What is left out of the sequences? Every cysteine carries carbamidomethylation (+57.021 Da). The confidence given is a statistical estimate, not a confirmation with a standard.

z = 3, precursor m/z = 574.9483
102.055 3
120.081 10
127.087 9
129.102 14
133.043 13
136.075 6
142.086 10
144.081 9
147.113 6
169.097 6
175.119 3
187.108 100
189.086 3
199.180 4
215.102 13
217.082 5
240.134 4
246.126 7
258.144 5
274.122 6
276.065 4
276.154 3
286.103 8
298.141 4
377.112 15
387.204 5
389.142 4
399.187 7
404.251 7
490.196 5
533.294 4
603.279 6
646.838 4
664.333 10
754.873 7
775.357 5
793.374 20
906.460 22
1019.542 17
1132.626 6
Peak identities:
187.108  a2
906.460  y7
793.374  y6
1019.542  y8
377.112  int(TDC)
129.102  y1-18
133.043  imm. C(cam)
215.102  b2
664.333  y5
754.873  y12^2+
246.126  int(CL-28)
404.251  y3
1132.626  y9
274.122  int(CL)
147.113  y1
258.144  y2-18
775.357  y6-18
490.196  int(TDCL)
387.204  int(CLL)
217.082  int(TD)
533.294  y4
276.065  int(DC)
298.141  b3-18
646.838  y10^2+
102.055  imm. E
276.154  y2
189.086  int(TD-28)
Rank 1: DVTDCLLIEMEKEK (prob. 0.99)
Molecular formula: C72H123N17O27S2
Theoretical neutral mass: 1721.8216 Da
Mass error: +0.9 ppm
Matched intensity: 79%
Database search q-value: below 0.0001
Protein: Cytochrome P450 2E1 (Cyp2e1, Q05421)
Protein positions: 264-277
Protein's organism: Mus musculus
Precursor neutral mass: 1721.823 Da
Stretches of unproven order: D1-V2, T3-D4

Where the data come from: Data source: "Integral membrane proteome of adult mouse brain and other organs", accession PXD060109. The sample material stems from Mus musculus. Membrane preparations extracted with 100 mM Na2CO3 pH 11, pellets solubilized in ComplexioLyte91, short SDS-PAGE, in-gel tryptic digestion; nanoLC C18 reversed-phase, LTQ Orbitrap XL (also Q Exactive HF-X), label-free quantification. Experimental condition: genotype: wild type; material: bladder; extract: integral membrane fraction (carbonate-extracted); time: adult. For digestion, trypsin was used.